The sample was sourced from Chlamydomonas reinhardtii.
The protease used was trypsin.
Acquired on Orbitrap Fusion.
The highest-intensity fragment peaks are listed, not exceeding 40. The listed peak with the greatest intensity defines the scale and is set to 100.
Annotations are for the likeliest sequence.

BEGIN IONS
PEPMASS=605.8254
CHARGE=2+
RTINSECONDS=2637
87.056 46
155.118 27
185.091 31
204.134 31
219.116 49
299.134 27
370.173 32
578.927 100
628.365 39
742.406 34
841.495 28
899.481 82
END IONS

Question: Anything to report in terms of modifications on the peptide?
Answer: No.

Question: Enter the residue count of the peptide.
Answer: The peptide has 12 residues.

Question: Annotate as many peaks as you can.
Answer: imm. N (87.06), b2+ (185.09), y2+ (204.13), b3+ (299.13), b4+ (370.17), y6+ (628.37), y7+ (742.41)

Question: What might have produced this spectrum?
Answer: SPNAVNPVVEGK [0.99]

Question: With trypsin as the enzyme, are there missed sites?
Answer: No.

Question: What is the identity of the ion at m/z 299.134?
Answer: The signal at m/z 299.134 corresponds to b3+, namely the first 3 residues (SPN), charge 1+.

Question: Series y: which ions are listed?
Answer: y2, y6 and y7.